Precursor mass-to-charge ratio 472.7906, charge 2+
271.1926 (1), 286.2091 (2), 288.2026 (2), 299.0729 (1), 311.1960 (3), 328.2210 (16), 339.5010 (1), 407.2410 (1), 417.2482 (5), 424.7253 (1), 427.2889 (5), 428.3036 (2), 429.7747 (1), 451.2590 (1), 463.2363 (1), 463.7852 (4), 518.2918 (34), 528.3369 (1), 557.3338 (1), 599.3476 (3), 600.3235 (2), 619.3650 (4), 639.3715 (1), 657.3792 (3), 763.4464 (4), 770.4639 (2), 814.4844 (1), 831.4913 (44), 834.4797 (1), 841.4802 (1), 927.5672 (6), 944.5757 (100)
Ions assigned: 288.2026 y2 | 311.1960 b2-NH3 | 328.2210 b2 | 407.2410 y6-H2O++ | 417.2482 y3 | 427.2889 b3 | 463.7852 p-H2O++ | 518.2918 y4 | 528.3369 b4 | 599.3476 y5-H2O | 639.3715 b5-H2O | 657.3792 b5 | 770.4639 b6 | 831.4913 y6 | 944.5757 p
Sequence: LK(hib)VTELR
P(correct): 85%
Mods: hydroxyisobutyrylation on K2
Chemical formula: C42H77N11O13
Calculated monoisotopic mass: 943.5702 Da
Share of listed intensity explained: 87%
Bond coverage: 6 of 6
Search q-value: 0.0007
Precursor neutral mass: 943.567 Da
Residues whose order the peaks leave open: none

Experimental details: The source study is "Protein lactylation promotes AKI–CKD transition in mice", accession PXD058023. This one is from Mus musculus. Conditions of this sample: material: kidney. Digest: trypsin. The experiment used timsTOF Pro as its mass spectrometer. Fragment m/z values are singly charged equivalents where a charge could be assigned, and as recorded otherwise.